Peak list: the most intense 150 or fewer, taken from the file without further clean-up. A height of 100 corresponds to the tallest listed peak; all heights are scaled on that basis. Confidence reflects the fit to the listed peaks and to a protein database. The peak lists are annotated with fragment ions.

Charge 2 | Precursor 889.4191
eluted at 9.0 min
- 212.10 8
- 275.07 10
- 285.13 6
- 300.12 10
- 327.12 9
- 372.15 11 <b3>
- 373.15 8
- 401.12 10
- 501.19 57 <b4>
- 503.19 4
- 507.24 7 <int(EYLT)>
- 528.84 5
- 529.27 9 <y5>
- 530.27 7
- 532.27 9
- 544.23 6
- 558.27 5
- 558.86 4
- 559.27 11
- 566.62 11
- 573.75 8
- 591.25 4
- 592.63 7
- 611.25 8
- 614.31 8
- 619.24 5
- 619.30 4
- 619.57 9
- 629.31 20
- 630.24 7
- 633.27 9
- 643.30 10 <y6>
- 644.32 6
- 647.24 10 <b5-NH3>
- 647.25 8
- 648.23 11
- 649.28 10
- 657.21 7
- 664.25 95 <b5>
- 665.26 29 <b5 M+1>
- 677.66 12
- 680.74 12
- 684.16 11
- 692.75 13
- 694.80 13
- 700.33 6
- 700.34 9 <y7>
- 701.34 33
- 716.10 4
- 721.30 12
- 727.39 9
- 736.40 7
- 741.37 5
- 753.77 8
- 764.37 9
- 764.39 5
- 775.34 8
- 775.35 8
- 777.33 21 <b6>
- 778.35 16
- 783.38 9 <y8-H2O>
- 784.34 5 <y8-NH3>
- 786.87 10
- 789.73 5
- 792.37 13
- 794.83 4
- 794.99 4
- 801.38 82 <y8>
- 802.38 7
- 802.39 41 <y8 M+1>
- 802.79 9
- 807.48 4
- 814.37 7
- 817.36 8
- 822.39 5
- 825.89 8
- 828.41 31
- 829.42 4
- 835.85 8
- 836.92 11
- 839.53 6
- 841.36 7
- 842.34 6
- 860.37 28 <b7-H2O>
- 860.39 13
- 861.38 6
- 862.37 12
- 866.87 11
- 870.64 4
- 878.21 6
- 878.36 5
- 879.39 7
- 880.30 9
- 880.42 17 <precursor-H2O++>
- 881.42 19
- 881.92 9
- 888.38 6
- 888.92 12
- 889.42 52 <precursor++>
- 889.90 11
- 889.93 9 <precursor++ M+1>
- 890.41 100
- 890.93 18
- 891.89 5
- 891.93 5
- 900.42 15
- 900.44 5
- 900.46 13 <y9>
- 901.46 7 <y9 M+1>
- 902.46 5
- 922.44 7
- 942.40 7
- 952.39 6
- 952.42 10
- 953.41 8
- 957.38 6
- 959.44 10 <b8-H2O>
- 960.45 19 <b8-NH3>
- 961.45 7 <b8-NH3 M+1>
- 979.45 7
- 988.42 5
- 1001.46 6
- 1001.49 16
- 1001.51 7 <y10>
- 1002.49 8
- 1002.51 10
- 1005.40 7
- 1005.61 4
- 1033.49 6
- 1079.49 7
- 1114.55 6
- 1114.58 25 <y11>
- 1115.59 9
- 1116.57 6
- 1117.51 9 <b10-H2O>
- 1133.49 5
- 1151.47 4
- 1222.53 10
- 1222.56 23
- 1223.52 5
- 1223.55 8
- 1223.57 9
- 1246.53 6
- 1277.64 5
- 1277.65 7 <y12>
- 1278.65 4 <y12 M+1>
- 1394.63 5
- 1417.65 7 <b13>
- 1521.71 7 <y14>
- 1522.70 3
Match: [+57.0215]-AQDEYLTVTGNPADAR (75%)
Observed mass: 1776.824 Da

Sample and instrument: Sample organism: Mus musculus. Experimental condition: method: nanoLC-MS/MS, timsTOF Pro. Peptides were produced with trypsin as the protease.